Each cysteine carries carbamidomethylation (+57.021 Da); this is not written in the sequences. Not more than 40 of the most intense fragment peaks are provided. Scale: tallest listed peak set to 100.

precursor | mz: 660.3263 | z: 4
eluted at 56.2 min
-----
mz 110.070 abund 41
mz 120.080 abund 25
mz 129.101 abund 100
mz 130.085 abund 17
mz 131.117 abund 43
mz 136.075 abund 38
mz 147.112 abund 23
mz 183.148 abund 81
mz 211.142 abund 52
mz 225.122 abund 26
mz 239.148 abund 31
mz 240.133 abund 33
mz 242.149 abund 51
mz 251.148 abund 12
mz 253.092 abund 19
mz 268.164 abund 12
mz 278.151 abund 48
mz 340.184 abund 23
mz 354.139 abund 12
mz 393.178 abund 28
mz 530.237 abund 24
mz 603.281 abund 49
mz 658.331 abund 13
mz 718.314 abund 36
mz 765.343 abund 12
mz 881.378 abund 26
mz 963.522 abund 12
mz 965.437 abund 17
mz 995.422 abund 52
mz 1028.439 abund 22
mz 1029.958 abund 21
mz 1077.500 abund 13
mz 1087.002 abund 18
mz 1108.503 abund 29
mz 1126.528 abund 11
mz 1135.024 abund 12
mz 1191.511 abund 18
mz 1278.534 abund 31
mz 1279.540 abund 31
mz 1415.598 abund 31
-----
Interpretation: LQKPLESSVQLHSYFYSTHDMK
Reliability: 99%
Calculated mass: 2637.2897 Da; Mass error: -5.2 ppm; Protein: Tudor domain-containing protein 6 (TDRD6, O60522); Residues: 962-983; Organism: Homo sapiens; Neutral mass: 2637.276 Da; Residues the ladder does not order: L1-Q2, P4-L5, S7-L11, S17-T18
Fragment annotation: 110.070 [Imm-H]; 120.080 [Imm-F]; 129.101 [y1-H2O]; 130.085 [y1-NH3]; 136.075 [Imm-Y]; 147.112 [y1]; 183.148 [int. PL-CO]; 211.142 [int. PL]; 225.122 [b2-NH3]; 242.149 [b2]; 251.148 [int. LH]; 253.092 [int. HD]; 278.151 [y2]; 340.184 [int. PLE]; 354.139 [int. THD]; 393.178 [y3]; 530.237 [y4]; 718.314 [y6]; 881.378 [y7]; 965.437 [y16^2+]; 1028.439 [y8]; 1029.958 [y17^2+]; 1077.500 [y18-H2O^2+]; 1135.024 [y19^2+]; 1191.511 [y9]; 1278.534 [y10]; 1279.540 [y10 isotope]; 1415.598 [y11]

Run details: The sample was taken from Homo sapiens. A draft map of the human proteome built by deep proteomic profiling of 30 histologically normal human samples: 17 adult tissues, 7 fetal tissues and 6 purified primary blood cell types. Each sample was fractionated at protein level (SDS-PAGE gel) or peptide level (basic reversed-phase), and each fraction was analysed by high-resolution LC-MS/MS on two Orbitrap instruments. The sample: clinical group: histologically normal; time: adult; material: ovary; extract: SDS-PAGE gel protein fractionation; method: gel fractionation, LTQ Orbitrap Elite; fraction: 05. The peptides result from digestion with trypsin. The spectra were recorded with HCD fragmentation.